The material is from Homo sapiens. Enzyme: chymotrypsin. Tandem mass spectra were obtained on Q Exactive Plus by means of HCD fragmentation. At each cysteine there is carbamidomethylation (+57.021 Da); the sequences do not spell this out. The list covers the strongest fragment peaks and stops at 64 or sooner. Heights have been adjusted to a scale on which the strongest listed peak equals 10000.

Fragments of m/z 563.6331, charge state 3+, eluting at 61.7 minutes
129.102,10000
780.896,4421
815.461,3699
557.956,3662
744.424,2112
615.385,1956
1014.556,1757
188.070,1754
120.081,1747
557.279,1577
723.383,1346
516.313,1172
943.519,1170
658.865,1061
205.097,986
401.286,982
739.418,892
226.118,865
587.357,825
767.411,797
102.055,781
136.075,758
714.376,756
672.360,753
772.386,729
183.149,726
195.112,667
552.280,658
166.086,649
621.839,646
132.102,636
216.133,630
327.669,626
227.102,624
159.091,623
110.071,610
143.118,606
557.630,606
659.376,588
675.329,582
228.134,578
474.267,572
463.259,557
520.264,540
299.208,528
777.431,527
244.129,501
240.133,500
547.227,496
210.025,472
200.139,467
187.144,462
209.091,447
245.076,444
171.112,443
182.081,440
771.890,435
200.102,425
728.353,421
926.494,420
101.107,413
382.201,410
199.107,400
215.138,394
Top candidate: KDESSKAQAEVDRLL, 99%
Modifications: none
Elemental formula: C70H121N21O27
Precursor mass error: +2.0 ppm
Explained intensity: 50%
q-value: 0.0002
Protein's organism: Homo sapiens
Neutral mass: 1687.877 Da
Order not shown by the fragments: S4-K6, R13-L14
Assignments: 101.107 (a1); 102.055 (imm(E)); 132.102 (y1); 200.102 (int(AQ)); 200.139 (int(KA)); 216.133 (a2); 226.118 (b2-H2O); 227.102 (b2-NH3); 244.129 (b2); 245.076 (int(DE)); 401.286 (y3); 463.259 (y8-H2O^2); 516.313 (y4); 557.630 (prec-H2O^3); 557.956 (prec-NH3^3); 615.385 (y5); 658.865 (y12^2); 675.329 (b6); 714.376 (y13-H2O^2); 723.383 (y13^2); 728.353 (b7-H2O); 744.424 (y6); 771.890 (y14-H2O^2); 772.386 (y14-NH3^2); 780.896 (y14^2); 815.461 (y7); 926.494 (y8-NH3); 943.519 (y8); 1014.556 (y9)